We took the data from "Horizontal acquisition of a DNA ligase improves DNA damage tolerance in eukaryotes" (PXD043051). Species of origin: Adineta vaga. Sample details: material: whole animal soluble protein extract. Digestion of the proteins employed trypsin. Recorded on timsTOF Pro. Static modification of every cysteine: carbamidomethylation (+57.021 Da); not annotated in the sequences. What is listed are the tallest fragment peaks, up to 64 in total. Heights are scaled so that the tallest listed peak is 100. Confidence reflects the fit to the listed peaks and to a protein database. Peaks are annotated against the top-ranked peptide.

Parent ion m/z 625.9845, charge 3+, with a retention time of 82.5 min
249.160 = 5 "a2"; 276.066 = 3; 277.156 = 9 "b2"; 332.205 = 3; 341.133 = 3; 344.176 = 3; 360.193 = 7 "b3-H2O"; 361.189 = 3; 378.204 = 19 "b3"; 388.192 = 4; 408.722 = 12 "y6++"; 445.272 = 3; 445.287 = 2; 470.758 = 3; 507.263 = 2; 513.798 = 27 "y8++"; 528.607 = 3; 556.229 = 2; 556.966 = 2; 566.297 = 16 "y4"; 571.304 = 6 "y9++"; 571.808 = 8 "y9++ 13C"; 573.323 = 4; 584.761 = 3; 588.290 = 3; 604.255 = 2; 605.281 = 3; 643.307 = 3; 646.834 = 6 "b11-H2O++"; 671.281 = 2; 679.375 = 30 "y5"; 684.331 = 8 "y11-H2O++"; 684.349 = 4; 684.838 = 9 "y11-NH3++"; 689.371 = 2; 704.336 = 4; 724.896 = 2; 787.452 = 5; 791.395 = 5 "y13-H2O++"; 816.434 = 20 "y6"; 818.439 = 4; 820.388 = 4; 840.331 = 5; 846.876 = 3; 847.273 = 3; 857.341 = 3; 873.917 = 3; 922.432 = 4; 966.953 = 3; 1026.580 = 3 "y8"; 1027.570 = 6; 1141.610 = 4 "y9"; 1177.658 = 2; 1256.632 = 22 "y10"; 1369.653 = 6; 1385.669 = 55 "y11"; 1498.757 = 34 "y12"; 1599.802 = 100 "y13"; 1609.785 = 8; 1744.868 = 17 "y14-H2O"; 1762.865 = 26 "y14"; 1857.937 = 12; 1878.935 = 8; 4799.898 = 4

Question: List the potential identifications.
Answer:
  LYTLEDDPLHLLYDR (confidence 0.90)

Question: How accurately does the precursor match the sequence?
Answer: Against the calculated m/z of 625.9878, the error is -5.2 ppm.

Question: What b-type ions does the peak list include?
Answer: b2 and b3.

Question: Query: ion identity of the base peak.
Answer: The annotation at m/z 1599.802 is y13, which stands for the last 13 residues (TLEDDPLHLLYDR), charge 1+.

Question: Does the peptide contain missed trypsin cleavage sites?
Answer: Missed cleavages: none.